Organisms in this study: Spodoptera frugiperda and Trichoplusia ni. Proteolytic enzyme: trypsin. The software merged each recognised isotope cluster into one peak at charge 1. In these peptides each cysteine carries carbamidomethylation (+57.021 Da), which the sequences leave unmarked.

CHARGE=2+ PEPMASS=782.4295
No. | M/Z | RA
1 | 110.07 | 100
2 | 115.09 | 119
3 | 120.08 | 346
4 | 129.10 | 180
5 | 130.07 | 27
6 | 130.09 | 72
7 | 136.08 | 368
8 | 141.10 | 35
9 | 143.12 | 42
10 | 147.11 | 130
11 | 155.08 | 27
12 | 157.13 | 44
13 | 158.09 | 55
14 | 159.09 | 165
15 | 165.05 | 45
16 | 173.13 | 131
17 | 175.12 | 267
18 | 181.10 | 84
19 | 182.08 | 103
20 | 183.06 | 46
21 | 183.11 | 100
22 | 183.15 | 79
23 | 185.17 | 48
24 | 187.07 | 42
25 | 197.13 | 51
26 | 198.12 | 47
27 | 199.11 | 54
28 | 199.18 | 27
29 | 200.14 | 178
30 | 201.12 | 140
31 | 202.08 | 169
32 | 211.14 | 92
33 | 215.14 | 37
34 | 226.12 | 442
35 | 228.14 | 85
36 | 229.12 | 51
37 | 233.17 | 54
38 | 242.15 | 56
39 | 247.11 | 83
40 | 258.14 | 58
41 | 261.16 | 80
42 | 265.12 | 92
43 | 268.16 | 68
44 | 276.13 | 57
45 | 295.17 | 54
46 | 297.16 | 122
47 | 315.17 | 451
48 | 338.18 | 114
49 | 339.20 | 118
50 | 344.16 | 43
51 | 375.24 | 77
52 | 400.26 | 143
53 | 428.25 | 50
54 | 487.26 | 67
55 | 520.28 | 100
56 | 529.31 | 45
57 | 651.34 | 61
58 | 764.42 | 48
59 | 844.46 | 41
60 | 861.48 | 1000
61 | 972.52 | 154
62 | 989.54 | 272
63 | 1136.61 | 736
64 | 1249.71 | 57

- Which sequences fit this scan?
  LSNIFQPLFEVTR
Conf.: confident, 99%

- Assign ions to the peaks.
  {"imm(F)": 120.08, "y1-NH3": 158.09, "a2": 173.13, "y1": 175.12, "b2-H2O": 183.11, "int(PL-CO)": 183.15, "int(QP-CO)": 198.12, "int(NI-CO)": 200.14, "b2": 201.12, "int(SN)": 202.08, "int(PL)": 211.14, "int(QP)": 226.12, "int(NI)": 228.14, "int(EV)": 229.12, "int(IF-CO)": 233.17, "int(IF)": 261.16, "int(FQ)": 276.13, "b3-H2O": 297.16, "b3": 315.17, "int(QPL)": 339.20, "y3": 375.24, "a4": 400.26, "b4": 428.25, "y4-NH3": 487.26, "y5": 651.34, "y7-NH3": 844.46, "y7": 861.48, "y8-NH3": 972.52, "y8": 989.54, "y9": 1136.61, "y10": 1249.71}